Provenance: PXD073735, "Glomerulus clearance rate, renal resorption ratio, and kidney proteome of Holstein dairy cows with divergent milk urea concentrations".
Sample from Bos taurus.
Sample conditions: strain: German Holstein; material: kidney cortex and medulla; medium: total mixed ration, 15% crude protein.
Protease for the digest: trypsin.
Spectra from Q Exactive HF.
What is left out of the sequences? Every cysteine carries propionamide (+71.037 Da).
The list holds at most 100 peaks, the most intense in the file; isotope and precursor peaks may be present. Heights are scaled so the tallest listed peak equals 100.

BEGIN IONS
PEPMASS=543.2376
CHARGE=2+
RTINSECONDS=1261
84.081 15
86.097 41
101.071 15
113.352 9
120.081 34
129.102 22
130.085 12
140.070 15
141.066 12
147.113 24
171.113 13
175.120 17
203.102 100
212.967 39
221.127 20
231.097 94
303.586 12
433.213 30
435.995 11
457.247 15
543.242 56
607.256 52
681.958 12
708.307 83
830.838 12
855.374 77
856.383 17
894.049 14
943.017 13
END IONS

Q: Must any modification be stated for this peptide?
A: The answer is no.

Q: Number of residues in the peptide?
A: 9 residues long.

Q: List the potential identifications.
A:
1. TEFTCSNGR (very strong, 99%)

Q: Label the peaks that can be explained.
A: immonium F 120.081; y1 175.120; a2 203.102; b2 231.097; y4 433.213; y5 607.256; y6 708.307; y7 855.374; y7 isotope 856.383

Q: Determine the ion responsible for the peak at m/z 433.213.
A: The identity of the m/z 433.213 peak is y4: the last 4 residues (SNGR), charge 1+.

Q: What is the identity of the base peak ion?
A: m/z 203.102 is a2: the first 2 residues (TE), charge 1+, minus CO.

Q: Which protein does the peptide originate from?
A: Low-density lipoprotein receptor-related protein 2 (LRP2, F1N6H1), residues 2778 to 2786.

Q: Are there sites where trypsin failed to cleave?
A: No missed sites.